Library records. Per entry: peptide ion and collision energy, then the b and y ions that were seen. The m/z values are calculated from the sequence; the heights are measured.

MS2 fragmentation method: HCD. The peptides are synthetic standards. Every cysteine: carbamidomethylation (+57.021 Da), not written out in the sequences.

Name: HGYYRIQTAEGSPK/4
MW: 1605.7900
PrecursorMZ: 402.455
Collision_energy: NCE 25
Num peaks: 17
147.1128 187 y1
195.0876 56 b2
244.1656 483 y2
306.8242 24 b7+++
331.1976 67 y3
339.1613 216 b5++
340.5068 17 b8+++
358.1510 23 b3
388.2191 374 y4
395.7034 290 b6++
459.7327 866 b7++
510.2565 999 b8++
517.2617 814 y5
545.7751 295 b9++
588.2988 90 y6
610.2964 21 b10++
638.8071 20 b11++

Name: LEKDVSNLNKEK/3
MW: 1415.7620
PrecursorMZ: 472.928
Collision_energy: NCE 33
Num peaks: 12
147.1128 999 y1
243.1339 155 b2
276.1554 219 y2
404.2504 203 y3
486.2558 254 b4
518.2933 475 y4
523.7775 196 y9++
587.8250 849 y10++
652.3463 561 y11++
832.4523 205 y7
931.5208 147 y8
1046.5476 255 y9

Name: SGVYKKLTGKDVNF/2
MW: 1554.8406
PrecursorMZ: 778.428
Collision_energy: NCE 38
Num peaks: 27
145.0608 113 b2
166.0863 163 y1
244.1292 999 b3
280.1292 244 y2
379.1976 162 y3
407.1925 361 b4
467.7715 71 b9++
531.8190 211 b10++
535.2875 67 b5
575.3350 44 y10++
589.3324 289 b11++
622.3195 72 y5
638.8666 153 b12++
663.3824 178 b6
679.3409 121 y6
695.8881 44 b13++
776.4665 221 b7
780.3887 121 y7
877.5142 114 b8
893.4727 89 y8
934.5356 131 b9
1021.5677 189 y9
1062.6306 57 b10
1149.6626 86 y10
1177.6576 71 b11
1276.7260 72 b12
1312.7260 32 y11

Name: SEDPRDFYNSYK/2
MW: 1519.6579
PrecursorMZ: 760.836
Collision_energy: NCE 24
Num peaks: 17
147.1128 24 y1
310.1761 20 y2
332.1089 4 b3
397.2082 10 y3
511.2511 5 y4
562.7358 2 b9++
595.2855 999 y9++
606.2518 11 b10++
652.7990 37 y10++
674.3144 4 y5
700.2897 16 b6
821.3828 15 y6
936.4098 3 y7
1010.4214 9 b8
1124.4644 12 b9
1211.4963 22 b10
1374.5597 17 b11

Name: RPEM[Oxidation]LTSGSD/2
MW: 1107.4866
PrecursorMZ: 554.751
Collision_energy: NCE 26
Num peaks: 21
134.0448 267 y1
221.0768 659 y2
254.1611 90 b2
278.0983 262 y3
322.1653 13 b5++
365.1303 331 y4
372.6891 156 b6++
383.2037 54 b3
416.2051 33 b7++
444.7158 174 b8++
466.1780 157 y5
488.2318 625 b9++
530.2391 135 b4
579.2620 44 y6
643.3232 385 b5
726.2974 12 y7
744.3709 999 b6
831.4029 692 b7
855.3400 13 y8
888.4244 837 b8
975.4564 287 b9

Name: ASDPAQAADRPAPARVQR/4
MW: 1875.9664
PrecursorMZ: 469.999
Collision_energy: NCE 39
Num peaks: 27
159.0764 96 b2
175.1190 142 y1
274.1034 18 b3
303.1775 18 y2
350.8808 123 y9+++
363.7221 34 y6++
371.1561 9 b4
399.2407 12 y7++
402.2459 41 y3
412.9022 38 y11+++
436.5812 117 y12+++
447.7670 229 y8++
479.2674 240 y13+++
502.9464 473 y14+++
525.8176 246 y9++
535.2974 999 y15+++
568.2922 11 b17+++
573.6397 55 y16+++
583.3311 10 y10++
602.6503 30 y17+++
618.8496 38 y11++
654.3682 84 y12++
718.3975 107 y13++
726.4370 16 y6
753.9160 163 y14++
802.4424 14 y15++
894.5268 37 y8

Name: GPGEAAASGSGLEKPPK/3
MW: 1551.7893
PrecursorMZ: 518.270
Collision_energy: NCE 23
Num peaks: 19
147.1128 82 y1
155.0815 267 b2
171.1128 37 y3++
212.1030 82 b3
341.1456 222 b4
341.2183 119 y3
384.7343 54 y7++
412.1827 75 b5
428.2504 36 y8++
456.7611 47 y9++
483.2198 91 b6
500.2771 170 y10++
535.7957 289 y11++
554.2569 50 b7
571.3142 578 y12++
598.3559 55 y5
606.8328 910 y13++
671.3541 179 y14++
699.8648 999 y15++